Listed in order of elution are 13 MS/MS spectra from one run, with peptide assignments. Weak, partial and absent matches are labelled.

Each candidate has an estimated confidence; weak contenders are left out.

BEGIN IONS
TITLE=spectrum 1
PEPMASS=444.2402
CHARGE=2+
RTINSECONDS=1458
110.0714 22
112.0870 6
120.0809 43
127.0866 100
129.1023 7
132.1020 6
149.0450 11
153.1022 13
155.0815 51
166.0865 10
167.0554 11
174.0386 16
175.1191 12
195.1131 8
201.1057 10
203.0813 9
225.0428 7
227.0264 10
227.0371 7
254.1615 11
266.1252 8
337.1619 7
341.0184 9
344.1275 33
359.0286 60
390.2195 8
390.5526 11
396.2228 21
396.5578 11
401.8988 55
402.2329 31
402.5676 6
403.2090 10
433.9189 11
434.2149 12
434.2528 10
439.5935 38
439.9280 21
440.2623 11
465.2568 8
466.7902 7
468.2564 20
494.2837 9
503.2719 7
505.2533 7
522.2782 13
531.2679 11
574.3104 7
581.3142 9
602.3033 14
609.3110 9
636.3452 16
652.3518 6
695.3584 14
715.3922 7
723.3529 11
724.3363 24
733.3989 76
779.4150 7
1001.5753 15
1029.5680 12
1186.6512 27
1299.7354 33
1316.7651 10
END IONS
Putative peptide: GPPPAHGAAL
Est. probability: 75%
Other possibilities: n/a
Identified fragments:
127.0866	a2
733.3989	y8
155.0815	b2
110.0714	imm. H
468.2564	y5
636.3452	y7
434.2149	internal PAHGA
531.2679	internal PPAHGA
403.2090	internal PPAH
266.1252	internal AHG
505.2533	internal PAHGAA
337.1619	internal AHGA
132.1020	y1
Likely also present: RPPGGGSNF/2 at m/z 444.72, with y1 166.0865, b2 254.1615, b5 465.2568, b6 522.2782, b7 609.3110, b8 723.3529

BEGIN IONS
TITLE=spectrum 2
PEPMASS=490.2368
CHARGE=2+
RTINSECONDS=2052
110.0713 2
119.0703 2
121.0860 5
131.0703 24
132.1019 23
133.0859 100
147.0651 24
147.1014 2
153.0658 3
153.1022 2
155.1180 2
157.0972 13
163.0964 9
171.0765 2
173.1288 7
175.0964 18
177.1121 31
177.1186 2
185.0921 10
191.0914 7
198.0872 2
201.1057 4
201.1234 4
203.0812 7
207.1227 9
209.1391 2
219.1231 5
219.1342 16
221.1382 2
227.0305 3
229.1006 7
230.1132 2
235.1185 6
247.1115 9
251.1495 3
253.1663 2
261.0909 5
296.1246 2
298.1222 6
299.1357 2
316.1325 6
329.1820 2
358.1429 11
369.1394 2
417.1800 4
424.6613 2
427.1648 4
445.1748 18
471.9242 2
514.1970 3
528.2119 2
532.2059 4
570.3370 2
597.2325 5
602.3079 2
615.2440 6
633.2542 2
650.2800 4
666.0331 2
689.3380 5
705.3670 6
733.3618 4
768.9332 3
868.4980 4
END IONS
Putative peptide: unidentified

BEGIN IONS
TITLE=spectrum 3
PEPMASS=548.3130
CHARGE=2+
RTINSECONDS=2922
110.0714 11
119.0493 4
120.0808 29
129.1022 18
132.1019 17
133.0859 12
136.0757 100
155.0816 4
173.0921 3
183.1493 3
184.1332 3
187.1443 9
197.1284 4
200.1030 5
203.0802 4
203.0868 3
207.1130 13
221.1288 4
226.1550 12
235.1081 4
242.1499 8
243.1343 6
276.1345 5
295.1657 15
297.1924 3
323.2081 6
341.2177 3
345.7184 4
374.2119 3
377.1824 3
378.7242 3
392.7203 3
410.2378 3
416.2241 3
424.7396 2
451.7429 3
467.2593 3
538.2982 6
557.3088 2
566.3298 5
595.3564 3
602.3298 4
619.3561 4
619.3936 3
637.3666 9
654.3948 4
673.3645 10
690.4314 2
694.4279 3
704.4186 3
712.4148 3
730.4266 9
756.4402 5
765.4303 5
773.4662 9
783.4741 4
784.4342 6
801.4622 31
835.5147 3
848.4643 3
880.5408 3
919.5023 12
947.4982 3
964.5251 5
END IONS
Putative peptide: KPKTFQAYL
Est. probability: 75%
Other possibilities: n/a
Identified fragments:
136.0757	imm. Y
801.4622	b7
120.0808	imm. F
132.1019	y1
295.1657	y2
207.1130	internal AY-CO
226.1550	b2
673.3645	internal PKTFQA
730.4266	b6
773.4662	a7
784.4342	b7-NH3
276.1345	internal FQ
200.1030	internal QA
964.5251	b8
235.1081	internal AY
602.3298	internal PKTFQ
377.1824	internal TFQ
392.7203	b7-NH3++
947.4982	b8-NH3
712.4148	b6-H2O

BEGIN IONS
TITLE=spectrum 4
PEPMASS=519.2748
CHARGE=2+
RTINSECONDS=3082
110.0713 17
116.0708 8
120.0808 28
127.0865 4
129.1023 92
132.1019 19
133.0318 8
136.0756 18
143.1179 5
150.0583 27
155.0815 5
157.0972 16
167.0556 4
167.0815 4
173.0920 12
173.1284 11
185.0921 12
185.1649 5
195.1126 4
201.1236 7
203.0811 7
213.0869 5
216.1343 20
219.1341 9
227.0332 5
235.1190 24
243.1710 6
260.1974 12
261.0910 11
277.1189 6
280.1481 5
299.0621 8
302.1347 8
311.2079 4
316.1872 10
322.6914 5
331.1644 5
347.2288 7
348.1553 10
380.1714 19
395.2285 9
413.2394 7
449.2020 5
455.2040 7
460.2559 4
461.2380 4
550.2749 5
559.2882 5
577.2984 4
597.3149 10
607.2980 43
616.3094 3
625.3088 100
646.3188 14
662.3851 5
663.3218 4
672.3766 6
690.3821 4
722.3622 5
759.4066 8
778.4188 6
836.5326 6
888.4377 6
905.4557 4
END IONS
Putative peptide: HPYGLGPPSL
Est. probability: 98%
Other possibilities: n/a
Identified fragments:
625.3088	b6
607.2980	b6-H2O
235.1190	b2
132.1019	y1
380.1714	b3-H2O
136.0756	imm. Y
110.0713	imm. H
597.3149	a6
316.1872	y3
219.1341	y2
395.2285	y4-H2O
413.2394	y4
201.1236	y2-H2O
455.2040	b4
888.4377	b9-H2O
550.2749	b5-H2O
722.3622	b7

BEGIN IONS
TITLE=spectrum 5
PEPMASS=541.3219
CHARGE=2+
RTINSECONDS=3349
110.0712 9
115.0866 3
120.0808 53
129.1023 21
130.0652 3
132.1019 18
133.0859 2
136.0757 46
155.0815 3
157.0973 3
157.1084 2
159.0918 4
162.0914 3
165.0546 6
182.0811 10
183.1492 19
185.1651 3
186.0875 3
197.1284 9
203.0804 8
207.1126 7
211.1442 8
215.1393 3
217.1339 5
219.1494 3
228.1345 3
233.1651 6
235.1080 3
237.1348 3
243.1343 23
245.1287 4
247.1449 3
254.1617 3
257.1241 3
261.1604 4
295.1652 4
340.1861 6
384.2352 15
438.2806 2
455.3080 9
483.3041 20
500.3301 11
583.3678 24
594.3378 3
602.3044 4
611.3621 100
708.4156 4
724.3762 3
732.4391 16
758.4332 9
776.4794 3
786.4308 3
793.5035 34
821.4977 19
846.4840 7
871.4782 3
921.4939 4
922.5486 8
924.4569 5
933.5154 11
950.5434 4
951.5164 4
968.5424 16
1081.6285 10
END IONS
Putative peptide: RVQVQPLEL
Est. probability: 95%
Other possibilities: n/a
Identified fragments:
611.3621	b5
793.5035	a7
583.3678	a5
243.1343	y2-H2O
483.3041	b4
821.4977	b7
132.1019	y1
384.2352	b3
933.5154	b8-NH3
455.3080	a4
922.5486	a8
340.1861	internal PLE
950.5434	b8
708.4156	b6
594.3378	b5-NH3
Likely also present: FSNPRALYL/2 at m/z 540.80, with b2 235.1080, y2 295.1652, b5 602.3044, y6 732.4391, b7 786.4308, y7 846.4840

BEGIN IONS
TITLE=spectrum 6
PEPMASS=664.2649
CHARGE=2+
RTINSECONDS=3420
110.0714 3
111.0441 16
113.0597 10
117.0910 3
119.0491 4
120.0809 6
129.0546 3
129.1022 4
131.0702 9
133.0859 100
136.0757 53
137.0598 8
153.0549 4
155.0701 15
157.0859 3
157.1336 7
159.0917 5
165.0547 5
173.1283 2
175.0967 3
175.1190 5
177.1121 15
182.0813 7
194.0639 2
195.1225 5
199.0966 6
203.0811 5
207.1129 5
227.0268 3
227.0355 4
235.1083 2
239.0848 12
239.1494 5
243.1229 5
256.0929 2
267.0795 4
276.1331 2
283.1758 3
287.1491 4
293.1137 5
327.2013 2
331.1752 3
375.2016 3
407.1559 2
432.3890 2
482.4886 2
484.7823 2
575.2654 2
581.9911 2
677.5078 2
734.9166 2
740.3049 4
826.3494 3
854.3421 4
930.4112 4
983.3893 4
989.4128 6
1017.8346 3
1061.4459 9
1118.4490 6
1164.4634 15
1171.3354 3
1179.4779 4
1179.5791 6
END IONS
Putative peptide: YCMWRNYEY
Est. probability: 95%
Other possibilities: n/a
Identified fragments:
136.0757	imm. Y
1164.4634	y8
239.0848	a2
1061.4459	y7
182.0813	y1
293.1137	y2-H2O
159.0917	imm. W
930.4112	y6
854.3421	b6
740.3049	b5
267.0795	b2
826.3494	a6
407.1559	internal NYE

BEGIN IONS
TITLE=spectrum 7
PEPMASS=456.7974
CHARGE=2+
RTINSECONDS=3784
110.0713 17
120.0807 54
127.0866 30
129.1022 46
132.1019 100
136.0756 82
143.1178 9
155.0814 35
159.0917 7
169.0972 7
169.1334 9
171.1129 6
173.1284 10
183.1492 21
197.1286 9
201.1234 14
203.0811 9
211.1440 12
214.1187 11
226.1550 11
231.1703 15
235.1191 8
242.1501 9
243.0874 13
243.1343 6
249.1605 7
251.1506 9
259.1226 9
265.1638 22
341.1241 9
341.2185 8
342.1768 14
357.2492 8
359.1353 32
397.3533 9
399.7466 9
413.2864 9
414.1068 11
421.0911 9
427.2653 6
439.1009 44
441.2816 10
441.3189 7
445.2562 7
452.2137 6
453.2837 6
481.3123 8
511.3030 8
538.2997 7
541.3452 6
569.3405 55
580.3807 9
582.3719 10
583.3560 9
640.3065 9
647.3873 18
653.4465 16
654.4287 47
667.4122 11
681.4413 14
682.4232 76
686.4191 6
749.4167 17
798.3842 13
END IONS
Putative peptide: KVNVAGLVL
Est. probability: 85%
Other possibilities: n/a
Identified fragments:
132.1019	y1
682.4232	b7
569.3405	b6
654.4287	a7
231.1703	y2
342.1768	internal NVAG
211.1440	b2-NH3
441.2816	b4
413.2864	a4
242.1501	internal AGL
341.2185	internal VAGL
541.3452	a6

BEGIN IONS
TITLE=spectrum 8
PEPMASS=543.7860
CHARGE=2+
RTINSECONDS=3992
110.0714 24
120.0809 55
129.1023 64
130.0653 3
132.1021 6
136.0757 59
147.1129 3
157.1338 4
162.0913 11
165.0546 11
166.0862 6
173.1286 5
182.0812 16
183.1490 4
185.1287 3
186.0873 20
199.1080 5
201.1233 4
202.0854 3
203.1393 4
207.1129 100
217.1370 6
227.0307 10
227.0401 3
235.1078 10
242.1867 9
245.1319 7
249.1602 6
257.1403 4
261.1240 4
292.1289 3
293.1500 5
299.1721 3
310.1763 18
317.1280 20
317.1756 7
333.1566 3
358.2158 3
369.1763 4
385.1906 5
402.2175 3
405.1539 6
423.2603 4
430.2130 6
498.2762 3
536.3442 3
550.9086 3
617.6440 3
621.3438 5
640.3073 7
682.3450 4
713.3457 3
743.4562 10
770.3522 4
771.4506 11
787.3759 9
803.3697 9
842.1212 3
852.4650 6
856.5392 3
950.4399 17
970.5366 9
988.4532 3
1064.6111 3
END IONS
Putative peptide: SFGQMLLKY
Est. probability: 95%
Other possibilities: n/a
Identified fragments:
207.1129	a2
136.0757	imm. Y
120.0809	imm. F
317.1280	internal GQM
186.0873	internal GQ
310.1763	y2
182.0812	y1
235.1078	b2
242.1867	internal LK
245.1319	internal ML
852.4650	y7
217.1370	internal ML-CO
430.2130	internal GQML
293.1500	y2-NH3
423.2603	y3
333.1566	internal FGQ
536.3442	y4
292.1289	b3
358.2158	internal MLL

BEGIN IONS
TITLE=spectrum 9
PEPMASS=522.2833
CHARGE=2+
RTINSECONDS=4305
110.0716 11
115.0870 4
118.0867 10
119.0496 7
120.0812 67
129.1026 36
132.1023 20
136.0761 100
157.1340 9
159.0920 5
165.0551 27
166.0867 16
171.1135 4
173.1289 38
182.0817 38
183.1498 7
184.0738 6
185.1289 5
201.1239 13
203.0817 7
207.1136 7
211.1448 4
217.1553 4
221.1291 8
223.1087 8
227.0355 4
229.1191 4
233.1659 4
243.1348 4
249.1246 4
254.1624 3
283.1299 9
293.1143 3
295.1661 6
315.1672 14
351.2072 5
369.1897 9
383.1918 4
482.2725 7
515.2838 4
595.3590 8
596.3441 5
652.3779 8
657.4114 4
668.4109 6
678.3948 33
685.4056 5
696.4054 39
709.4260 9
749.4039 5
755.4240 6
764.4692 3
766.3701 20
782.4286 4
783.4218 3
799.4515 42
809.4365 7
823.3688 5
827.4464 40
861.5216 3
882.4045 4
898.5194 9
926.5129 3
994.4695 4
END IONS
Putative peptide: none found

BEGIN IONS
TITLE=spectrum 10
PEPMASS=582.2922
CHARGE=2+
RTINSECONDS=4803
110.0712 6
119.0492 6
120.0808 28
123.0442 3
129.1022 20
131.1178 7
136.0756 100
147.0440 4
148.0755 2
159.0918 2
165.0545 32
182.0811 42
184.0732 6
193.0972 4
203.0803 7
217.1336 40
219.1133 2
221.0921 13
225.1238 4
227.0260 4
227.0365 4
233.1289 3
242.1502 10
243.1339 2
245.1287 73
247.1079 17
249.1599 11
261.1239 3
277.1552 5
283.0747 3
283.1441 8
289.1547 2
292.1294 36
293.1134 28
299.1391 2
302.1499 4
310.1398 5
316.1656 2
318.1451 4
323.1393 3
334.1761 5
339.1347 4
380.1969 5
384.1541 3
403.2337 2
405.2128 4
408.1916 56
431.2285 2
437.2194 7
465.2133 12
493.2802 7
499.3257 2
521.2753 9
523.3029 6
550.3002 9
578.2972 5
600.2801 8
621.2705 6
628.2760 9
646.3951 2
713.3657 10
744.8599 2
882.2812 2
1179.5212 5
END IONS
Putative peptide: YGIPFYLQY
Est. probability: 95%
Other possibilities: n/a
Identified fragments:
136.0756	imm. Y
408.1916	internal PFY
182.0811	y1
292.1294	y2-H2O
120.0808	imm. F
293.1134	y2-NH3
221.0921	b2
521.2753	internal IPFY
550.3002	a5
203.0803	b2-H2O
334.1761	b3
578.2972	b5
310.1398	y2
193.0972	a2
405.2128	y3-H2O
431.2285	b4
403.2337	a4
316.1656	b3-H2O

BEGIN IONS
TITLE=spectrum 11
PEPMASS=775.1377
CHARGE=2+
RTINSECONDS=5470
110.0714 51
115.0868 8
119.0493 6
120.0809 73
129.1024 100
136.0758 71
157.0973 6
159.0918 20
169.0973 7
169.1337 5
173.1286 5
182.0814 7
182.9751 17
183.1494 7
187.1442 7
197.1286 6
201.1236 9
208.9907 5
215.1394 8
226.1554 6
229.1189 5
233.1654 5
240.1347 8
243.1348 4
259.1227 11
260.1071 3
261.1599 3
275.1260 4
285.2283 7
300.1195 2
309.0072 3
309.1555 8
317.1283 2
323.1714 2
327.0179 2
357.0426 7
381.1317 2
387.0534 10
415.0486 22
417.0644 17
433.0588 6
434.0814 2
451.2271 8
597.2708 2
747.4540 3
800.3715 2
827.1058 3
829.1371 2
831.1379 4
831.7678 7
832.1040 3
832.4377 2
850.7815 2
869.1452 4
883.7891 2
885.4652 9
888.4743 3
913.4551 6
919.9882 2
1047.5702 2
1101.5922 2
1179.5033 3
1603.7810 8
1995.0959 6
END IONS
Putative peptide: none found

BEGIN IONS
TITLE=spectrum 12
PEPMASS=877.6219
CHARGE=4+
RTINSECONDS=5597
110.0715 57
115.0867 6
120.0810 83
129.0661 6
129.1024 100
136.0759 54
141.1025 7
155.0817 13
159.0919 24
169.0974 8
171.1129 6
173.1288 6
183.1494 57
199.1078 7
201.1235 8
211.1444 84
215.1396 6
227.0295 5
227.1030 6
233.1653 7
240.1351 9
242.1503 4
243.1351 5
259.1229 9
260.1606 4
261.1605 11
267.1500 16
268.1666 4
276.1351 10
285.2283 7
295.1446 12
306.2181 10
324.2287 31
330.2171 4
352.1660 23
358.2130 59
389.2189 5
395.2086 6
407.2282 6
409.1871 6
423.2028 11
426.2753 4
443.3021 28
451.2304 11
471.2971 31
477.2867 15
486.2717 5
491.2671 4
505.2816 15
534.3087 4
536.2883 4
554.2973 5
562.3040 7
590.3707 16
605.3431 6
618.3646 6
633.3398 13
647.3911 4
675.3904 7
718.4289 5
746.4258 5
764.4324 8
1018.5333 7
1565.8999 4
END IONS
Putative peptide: no peptide assigned

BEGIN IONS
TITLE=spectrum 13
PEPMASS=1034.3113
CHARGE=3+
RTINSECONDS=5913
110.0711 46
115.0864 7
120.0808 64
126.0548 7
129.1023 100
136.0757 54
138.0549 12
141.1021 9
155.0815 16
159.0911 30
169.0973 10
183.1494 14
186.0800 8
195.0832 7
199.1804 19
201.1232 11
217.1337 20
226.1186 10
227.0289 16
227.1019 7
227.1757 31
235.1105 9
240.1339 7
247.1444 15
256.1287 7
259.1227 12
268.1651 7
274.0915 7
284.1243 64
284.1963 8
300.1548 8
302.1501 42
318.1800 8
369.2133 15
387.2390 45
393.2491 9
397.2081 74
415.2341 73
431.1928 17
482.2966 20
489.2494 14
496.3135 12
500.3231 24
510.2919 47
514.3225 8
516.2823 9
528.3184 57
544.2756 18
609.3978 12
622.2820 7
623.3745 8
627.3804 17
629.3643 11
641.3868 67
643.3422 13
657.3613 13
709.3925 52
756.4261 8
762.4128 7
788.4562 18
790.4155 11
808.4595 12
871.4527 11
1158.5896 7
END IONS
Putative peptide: unassigned

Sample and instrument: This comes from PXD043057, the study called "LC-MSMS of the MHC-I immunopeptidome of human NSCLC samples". Source organism: Homo sapiens. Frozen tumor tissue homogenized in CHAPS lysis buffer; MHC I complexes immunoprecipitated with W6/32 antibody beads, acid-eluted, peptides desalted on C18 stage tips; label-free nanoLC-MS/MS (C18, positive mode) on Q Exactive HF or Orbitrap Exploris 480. The experiment did not involve protease digestion of the sample.